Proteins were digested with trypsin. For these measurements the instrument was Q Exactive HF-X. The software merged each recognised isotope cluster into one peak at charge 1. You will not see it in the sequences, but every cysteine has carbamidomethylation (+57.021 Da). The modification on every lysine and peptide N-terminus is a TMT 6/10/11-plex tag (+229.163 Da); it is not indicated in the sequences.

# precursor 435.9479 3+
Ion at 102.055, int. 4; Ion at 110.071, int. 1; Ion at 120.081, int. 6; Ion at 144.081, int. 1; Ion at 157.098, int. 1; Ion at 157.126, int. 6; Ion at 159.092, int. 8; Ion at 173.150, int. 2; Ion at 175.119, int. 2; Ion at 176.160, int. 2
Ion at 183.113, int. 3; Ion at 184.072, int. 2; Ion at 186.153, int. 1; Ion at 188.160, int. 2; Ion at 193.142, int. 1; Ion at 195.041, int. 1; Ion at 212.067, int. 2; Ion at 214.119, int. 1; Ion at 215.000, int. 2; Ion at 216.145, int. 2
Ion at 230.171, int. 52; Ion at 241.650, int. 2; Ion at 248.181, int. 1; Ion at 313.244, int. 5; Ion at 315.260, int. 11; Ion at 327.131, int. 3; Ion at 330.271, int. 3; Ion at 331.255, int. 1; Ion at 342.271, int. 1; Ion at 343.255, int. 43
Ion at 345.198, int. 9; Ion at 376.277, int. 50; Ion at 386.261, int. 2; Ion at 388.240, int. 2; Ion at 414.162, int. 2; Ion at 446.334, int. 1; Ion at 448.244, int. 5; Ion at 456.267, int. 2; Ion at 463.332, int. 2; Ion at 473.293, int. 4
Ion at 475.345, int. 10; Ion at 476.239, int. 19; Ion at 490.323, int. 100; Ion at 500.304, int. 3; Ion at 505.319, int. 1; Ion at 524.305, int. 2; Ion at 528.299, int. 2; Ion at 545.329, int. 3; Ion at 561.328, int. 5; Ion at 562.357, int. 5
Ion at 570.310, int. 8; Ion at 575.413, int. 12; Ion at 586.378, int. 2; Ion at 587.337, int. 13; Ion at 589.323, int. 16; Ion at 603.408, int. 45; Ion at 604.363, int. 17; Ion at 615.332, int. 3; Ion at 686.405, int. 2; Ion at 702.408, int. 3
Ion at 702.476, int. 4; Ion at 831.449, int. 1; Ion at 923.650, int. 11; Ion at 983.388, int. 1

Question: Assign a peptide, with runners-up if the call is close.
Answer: LFLVNNK
Probability: 0.95
Next best: -

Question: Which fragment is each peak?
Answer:
b2: 490.32
intact tag: 230.17
y1: 376.28
b3: 603.41
b1: 343.26
y3: 604.36
y3-17: 587.34
a3: 575.41
a1: 315.26
immonium F: 120.08
y2-17: 473.29
b4: 702.48
y4-17: 686.41
internal VN: 214.12

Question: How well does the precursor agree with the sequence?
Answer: The calculated value is m/z 435.9480, and the resulting error is -0.3 ppm.

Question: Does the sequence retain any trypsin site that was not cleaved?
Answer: No missed cleavages.

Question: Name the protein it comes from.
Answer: Protein phosphatase 1 regulatory subunit 7 (PPP1R7, Q15435), residues 169 to 175.

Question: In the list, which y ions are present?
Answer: y1 and y3.